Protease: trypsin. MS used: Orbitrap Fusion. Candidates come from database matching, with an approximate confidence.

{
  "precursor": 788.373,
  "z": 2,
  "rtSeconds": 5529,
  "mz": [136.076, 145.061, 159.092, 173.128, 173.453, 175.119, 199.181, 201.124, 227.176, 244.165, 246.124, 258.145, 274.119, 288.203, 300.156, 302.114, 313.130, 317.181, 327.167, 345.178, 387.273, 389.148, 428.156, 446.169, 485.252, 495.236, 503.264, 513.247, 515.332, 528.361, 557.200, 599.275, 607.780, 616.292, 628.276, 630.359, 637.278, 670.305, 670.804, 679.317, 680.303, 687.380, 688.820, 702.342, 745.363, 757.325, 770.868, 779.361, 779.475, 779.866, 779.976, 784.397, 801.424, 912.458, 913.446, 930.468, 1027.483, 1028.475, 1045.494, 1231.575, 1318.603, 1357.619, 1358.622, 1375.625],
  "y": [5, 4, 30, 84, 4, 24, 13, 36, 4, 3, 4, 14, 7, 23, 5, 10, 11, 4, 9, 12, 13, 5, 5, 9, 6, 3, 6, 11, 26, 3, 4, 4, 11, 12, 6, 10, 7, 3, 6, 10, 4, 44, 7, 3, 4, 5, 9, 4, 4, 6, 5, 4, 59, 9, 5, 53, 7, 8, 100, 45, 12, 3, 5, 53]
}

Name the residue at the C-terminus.
R, that is, arginine.

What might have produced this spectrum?
SIGSWDENGDQVLR - 0.99

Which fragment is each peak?
m/z 145.061: GS internal
m/z 159.092: Imm-W
m/z 173.128: a2
m/z 175.119: y1
m/z 201.124: b2
m/z 246.124: SW-28 internal
m/z 258.145: b3
m/z 274.119: SW internal
m/z 288.203: y2
m/z 302.114: WD internal
m/z 317.181: a4
m/z 327.167: b4-18
m/z 345.178: b4
m/z 387.273: y3
m/z 389.148: SWD internal
m/z 446.169: GSWD internal
m/z 513.247: b5-18
m/z 515.332: y4
m/z 607.780: y10-17(2+)
m/z 616.292: y10(2+)
m/z 628.276: b6-18
m/z 630.359: y5
m/z 679.317: y12-18(2+)
m/z 687.380: y6
m/z 779.866: p-17(2+)
m/z 784.397: y7-17
m/z 801.424: y7
m/z 912.458: y8-18
m/z 913.446: y8-17
m/z 930.468: y8
m/z 1027.483: y9-18
m/z 1028.475: y9-17
m/z 1045.494: y9
m/z 1231.575: y10
m/z 1318.603: y11
m/z 1357.619: y12-18
m/z 1358.622: y12-18 M+1
m/z 1375.625: y12

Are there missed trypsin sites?
The peptide contains none.

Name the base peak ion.
The ion y9 accounts for m/z 1045.494: the last 9 residues (DENGDQVLR), charge 1+.

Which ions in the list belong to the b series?
b2, b3 and b4.

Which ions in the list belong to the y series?
y1, y2, y3, y4, y5, y6, y7, y8, y9, y10, y11 and y12.